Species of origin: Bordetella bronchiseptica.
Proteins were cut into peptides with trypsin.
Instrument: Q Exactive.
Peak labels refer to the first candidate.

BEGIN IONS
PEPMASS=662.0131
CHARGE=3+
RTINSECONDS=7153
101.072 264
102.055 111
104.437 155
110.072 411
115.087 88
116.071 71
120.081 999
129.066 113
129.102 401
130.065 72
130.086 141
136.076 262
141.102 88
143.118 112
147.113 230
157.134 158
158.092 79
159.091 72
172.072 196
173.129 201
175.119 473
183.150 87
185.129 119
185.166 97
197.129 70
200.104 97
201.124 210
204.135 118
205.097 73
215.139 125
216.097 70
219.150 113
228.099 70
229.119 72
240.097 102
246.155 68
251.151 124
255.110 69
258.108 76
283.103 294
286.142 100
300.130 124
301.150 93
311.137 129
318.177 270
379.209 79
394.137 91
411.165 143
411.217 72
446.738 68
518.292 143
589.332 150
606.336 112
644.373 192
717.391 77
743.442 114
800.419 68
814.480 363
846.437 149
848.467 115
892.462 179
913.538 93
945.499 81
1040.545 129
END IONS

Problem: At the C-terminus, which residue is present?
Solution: Lysine [K].

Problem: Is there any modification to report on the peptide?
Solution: No reportable modification.

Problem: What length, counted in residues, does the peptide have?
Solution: Peptide length = 19 residues.

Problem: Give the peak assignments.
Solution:
m/z 101.072: immonium Q
m/z 102.055: immonium E
m/z 110.072: immonium H
m/z 120.081: immonium F
m/z 129.102: y1-H2O+
m/z 130.086: y1-NH3+
m/z 147.113: y1+
m/z 204.135: y2+
m/z 251.151: b2+
m/z 301.150: y3-NH3+
m/z 318.177: y3+
m/z 379.209: b3+
m/z 411.217: b8++
m/z 446.738: b9++
m/z 518.292: y5+
m/z 589.332: y6+
m/z 606.336: b6+
m/z 717.391: y7+
m/z 846.437: y8+
m/z 892.462: b9+
m/z 945.499: y9+

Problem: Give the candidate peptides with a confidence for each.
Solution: LHQAGVTNAFVEQASINGK
Confidence: near certain, 99%